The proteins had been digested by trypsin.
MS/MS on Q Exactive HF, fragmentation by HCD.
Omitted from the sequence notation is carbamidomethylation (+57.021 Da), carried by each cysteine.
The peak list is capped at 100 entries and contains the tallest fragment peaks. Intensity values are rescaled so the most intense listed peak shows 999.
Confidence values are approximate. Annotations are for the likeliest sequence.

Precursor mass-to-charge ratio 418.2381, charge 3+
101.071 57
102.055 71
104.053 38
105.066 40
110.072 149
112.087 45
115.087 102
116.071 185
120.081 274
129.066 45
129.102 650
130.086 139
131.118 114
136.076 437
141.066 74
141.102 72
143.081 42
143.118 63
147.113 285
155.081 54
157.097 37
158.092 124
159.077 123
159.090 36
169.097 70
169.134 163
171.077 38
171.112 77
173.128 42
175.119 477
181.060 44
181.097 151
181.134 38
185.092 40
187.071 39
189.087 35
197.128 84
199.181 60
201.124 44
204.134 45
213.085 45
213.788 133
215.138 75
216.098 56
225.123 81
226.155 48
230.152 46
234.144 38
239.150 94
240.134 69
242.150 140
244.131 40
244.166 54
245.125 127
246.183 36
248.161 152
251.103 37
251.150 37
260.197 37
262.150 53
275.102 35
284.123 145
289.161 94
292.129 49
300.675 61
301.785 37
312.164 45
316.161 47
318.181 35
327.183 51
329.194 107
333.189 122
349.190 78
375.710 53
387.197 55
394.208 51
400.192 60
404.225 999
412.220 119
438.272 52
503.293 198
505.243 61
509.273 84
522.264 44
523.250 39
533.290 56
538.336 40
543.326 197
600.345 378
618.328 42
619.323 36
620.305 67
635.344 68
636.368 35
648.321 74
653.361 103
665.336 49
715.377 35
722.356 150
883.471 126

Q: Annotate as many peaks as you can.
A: 175.119 y1; 262.150 y2; 333.189 y3; 404.225 y4; 503.293 y5; 600.345 y6; 300.675 y6++; 715.377 y7; 883.471 y9; 242.150 b2; 538.336 b5; 653.361 b6; 327.183 b6++; 375.710 b7++; 158.092 y1-NH3; 245.125 y2-NH3; 316.161 y3-NH3; 387.197 y4-NH3; 349.190 y7-H2O++; 225.123 b2-NH3; 635.344 b6-H2O; 318.181 b6-H2O++; 284.123 int(PAD); 412.220 int(KPAD); 101.071 imm(Q); 112.087 imm(R-NH3)

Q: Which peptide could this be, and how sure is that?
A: LQKPADPVAASR, confident, 99%

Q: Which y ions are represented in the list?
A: y1, y2, y3, y4, y5, y6, y7 and y9.

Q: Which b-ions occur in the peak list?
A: b2, b5, b6 and b7.

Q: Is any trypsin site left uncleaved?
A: Zero.

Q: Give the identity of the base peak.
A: The ion at m/z 404.225 is y4, corresponding to the last 4 residues (AASR), charge 1+.